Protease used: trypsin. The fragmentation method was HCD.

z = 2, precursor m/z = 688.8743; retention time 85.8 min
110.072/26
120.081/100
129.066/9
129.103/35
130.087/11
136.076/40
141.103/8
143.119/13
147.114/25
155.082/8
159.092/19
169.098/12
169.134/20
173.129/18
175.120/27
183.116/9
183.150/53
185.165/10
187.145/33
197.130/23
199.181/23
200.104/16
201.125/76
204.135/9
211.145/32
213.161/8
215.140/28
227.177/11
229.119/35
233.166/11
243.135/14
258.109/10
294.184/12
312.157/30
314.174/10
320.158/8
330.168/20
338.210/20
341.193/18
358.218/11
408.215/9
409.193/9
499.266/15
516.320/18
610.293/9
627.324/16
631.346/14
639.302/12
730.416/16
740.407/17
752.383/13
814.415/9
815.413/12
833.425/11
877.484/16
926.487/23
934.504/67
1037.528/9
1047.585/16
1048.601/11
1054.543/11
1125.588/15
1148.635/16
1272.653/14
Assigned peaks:
| m/z | ion |
|---|---|
| 120.081 | imm(F) |
| 201.125 | a2 |
| 229.119 | b2 |
| 312.157 | b3-H2O |
| 330.168 | b3 |
| 516.320 | y4 |
| 631.346 | y5 |
| 730.416 | y6 |
| 877.484 | y7 |
| 934.504 | y8 |
| 1047.585 | y9 |
| 1148.635 | y10 |
Proposed peptides:
* DITLGFVDLLRD (very high)
Calculated mass: 1375.7347 Da
Explained intensity: 33%
Backbone bonds with an ion: 7 of 11
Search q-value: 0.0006
Measured neutral mass: 1375.734 Da